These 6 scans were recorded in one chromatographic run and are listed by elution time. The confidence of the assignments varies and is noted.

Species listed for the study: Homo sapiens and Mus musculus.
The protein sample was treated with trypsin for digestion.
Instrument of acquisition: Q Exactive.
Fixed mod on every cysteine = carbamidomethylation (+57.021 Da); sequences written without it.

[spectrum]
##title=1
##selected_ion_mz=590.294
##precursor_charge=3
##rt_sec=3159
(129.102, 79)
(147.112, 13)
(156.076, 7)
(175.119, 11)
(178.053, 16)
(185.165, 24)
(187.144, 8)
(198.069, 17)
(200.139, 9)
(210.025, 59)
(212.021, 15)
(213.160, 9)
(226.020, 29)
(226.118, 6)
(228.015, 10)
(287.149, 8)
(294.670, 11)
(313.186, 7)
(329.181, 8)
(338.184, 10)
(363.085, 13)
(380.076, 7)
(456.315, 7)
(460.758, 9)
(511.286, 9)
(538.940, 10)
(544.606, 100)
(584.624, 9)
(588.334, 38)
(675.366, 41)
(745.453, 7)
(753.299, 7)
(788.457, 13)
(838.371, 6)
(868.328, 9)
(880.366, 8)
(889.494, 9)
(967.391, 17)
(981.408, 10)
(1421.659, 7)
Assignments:
147.112	y1
588.334	y5
294.670	y5^2
675.366	y6
338.184	y6^2
788.457	y7
889.494	y8
200.139	b2
329.181	b3
880.366	b8
981.408	b9
129.102	y1-H2O
313.186	internal PSK
Peptide call: AKESDFSDTLSPSKEK
Confidence in the match: fairly confident
Other candidates: -
Bond coverage: 7 of 15
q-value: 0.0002
Source protein: Sarcolemmal membrane-associated protein (SLMAP, Q14BN4)
Species: Homo sapiens
Measured neutral mass: 1767.860 Da
Order taken from the database: A1-K2, S4-D8, P12-E15

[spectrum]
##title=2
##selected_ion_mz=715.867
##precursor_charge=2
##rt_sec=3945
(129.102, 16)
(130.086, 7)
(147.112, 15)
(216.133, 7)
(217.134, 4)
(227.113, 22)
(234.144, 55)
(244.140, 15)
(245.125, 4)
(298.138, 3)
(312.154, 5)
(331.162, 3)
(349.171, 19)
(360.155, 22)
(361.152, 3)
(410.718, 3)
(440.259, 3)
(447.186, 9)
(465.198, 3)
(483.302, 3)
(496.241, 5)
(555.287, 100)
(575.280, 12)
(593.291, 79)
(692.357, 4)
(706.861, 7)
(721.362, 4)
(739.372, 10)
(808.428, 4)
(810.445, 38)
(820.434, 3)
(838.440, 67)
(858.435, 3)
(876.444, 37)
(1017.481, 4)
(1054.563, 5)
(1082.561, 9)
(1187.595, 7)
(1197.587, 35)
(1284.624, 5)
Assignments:
147.112	y1
234.144	y2
349.171	y3
496.241	y4
593.291	y5
692.357	y6
876.444	y8
1187.595	y11
244.140	b2
440.259	b4
555.287	b5
739.372	b7
838.440	b8
1082.561	b10
1197.587	b11
1284.624	b12
129.102	y1-H2O
130.086	y1-NH3
216.133	y2-H2O
331.162	y3-H2O
575.280	y5-H2O
858.435	y8-H2O
227.113	b2-NH3
721.362	b7-H2O
820.434	b8-H2O
410.718	b8-H2O^2
810.445	a8
1054.563	a10
706.861	prec-H2O^2
312.154	internal PVD
360.155	internal PFD
447.186	internal PFDS
Peptide call: SRPVDPSVPFDSK
Confidence in the match: confident
Other candidates: -
Bond coverage: 9 of 12
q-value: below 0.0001
Source protein: NADPH:adrenodoxin oxidoreductase, mitochondrial (FDXR, P22570)
Species: Homo sapiens
Measured neutral mass: 1429.719 Da
Order taken from the database: S1-R2, P3-V4, P6-S7

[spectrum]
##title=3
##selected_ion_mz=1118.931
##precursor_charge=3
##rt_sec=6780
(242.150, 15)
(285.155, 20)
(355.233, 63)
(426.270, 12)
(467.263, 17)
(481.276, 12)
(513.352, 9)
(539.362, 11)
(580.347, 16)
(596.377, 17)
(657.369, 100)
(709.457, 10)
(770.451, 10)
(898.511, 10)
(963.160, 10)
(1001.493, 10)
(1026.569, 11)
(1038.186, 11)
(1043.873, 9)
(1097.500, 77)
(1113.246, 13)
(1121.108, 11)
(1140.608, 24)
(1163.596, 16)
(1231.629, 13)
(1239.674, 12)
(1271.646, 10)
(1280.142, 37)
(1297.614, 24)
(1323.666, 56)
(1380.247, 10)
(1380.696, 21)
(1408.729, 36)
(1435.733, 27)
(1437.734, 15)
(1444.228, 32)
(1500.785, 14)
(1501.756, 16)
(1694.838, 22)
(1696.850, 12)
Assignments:
657.369	y5
770.451	y6
898.511	y7
1026.569	y8
1140.608	y9
1239.674	y10
1231.629	y22^2
1280.142	y23^2
1323.666	y24^2
1408.729	y26^2
1444.228	y27^2
1500.785	y28^2
355.233	b3
539.362	b5
596.377	b6
709.457	b7
1271.646	y23-NH3^2
1435.733	y27-NH3^2
1113.246	prec-NH3^3
242.150	internal LQ
426.270	internal LQIA
467.263	internal QQIP
Peptide call: LLQIAGISPHGNALGASMQQQVNQQIPQEKR
Confidence in the match: fairly confident
Other candidates: -
Bond coverage: 13 of 30
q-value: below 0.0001
Source protein: ATP-dependent clpX-like chaperone, mitochondrial (CLPX, O76031)
Species: Homo sapiens
Measured neutral mass: 3353.771 Da
Order taken from the database: L1-Q3, H10-Q21, P27-R31

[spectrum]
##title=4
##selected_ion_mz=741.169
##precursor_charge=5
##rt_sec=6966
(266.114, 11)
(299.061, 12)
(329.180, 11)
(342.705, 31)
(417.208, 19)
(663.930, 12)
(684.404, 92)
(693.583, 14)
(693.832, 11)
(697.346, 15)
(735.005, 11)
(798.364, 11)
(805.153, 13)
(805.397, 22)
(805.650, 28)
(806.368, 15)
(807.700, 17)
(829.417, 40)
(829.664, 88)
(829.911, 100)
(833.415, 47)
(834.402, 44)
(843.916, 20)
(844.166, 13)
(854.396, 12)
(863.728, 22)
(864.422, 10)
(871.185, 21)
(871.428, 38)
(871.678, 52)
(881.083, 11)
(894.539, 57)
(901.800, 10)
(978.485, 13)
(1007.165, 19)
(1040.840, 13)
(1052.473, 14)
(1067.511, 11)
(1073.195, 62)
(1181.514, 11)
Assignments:
684.404	y6
342.705	y6^2
894.539	y8
Peptide call: TEQGPPSSEYIFERESKYGAHNYHPLPVALER
Confidence in the match: tentative
Other candidates: -
Measured neutral mass: 3700.809 Da

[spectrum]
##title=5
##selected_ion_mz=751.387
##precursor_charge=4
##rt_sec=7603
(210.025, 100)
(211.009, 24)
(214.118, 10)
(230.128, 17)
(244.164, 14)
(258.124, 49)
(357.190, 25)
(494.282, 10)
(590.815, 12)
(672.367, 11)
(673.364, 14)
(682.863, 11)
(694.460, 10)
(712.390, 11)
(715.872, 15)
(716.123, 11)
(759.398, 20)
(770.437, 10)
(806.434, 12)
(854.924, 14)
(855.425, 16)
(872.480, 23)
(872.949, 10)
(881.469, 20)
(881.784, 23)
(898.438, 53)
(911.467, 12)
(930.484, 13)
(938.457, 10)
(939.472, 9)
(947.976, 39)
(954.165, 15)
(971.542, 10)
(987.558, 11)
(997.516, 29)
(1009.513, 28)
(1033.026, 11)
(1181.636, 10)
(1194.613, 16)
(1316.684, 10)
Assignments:
244.164	y2
770.437	y7
930.484	y23^3
954.165	y24^3
214.118	b3
715.872	b12^2
Peptide call: AAAFEQLQKWKEVAQDCTKAVELNPK
Confidence in the match: tentative
Other candidates: -
Measured neutral mass: 3001.519 Da

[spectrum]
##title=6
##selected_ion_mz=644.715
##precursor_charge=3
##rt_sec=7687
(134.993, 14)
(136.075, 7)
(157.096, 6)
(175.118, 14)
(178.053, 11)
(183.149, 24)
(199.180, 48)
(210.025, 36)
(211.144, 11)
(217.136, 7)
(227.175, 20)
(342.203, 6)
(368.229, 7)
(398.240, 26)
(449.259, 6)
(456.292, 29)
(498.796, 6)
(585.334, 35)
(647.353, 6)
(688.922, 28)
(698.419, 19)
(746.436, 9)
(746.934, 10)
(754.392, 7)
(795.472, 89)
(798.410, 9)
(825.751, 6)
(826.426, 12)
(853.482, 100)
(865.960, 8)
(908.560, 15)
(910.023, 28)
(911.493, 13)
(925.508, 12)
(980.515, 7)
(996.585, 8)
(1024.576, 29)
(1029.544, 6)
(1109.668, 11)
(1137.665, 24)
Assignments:
175.118	y1
456.292	y4
585.334	y5
698.419	y6
795.472	y7
398.240	y7^2
908.560	y8
688.922	y12^2
746.436	y13^2
853.482	y15^2
910.023	y16^2
227.175	b2
342.203	b3
925.508	b8
1024.576	b9
1137.665	b10
368.229	y3-NH3
199.180	a2
996.585	a9
1109.668	a10
183.149	internal LP-CO
211.144	internal LP
746.934	y13^2 M+1
Peptide call: LLDVDNRVVLPIEAPIR
Confidence in the match: confident
Other candidates: -
Bond coverage: 12 of 16
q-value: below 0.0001
Source protein: Cytochrome c oxidase subunit 2 (MT-CO2, P00403)
Species: Homo sapiens
Measured neutral mass: 1931.123 Da
Order taken from the database: N6-V8, A14-I16